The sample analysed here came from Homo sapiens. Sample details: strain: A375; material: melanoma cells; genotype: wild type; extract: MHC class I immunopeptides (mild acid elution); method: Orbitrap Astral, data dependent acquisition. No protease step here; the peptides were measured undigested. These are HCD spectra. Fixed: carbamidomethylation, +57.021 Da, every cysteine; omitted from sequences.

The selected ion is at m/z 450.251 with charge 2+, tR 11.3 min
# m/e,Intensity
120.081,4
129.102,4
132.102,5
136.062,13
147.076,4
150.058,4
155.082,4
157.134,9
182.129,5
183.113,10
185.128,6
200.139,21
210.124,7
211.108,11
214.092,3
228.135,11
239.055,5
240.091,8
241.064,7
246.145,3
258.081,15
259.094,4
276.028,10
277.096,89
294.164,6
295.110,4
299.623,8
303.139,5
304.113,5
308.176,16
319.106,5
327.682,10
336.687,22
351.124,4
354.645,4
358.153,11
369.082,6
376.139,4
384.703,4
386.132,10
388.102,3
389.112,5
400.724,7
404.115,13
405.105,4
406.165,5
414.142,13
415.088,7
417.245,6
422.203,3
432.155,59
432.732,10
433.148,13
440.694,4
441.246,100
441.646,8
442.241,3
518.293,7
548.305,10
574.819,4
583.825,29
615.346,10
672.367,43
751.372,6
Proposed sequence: QVGPTREL 98%
Chemical formula: C38H66N12O13; Explained intensity: 37%; Backbone bonds with an ion: 5 of 7; Protein match: Translation initiation factor eIF2B subunit delta (EIF2B4, Q9UI10); Organism: Homo sapiens; Neutral mass: 898.487 Da; Stretches of unproven order: Q1-V2, R6-E7
Assigned peaks:
| m/z | ion |
|---|---|
| 132.102 | y1 |
| 200.139 | a2 |
| 210.124 | b2-H2O |
| 211.108 | b2-NH3 |
| 228.135 | b2 |
| 308.176 | y5++ |
| 327.682 | y6-H2O++ |
| 336.687 | y6++ |
| 384.703 | b7++ |
| 417.245 | y3 |
| 441.246 | prec-H2O++ |
| 518.293 | y4 |
| 615.346 | y5 |
| 672.367 | y6 |
| 751.372 | b7-NH3 |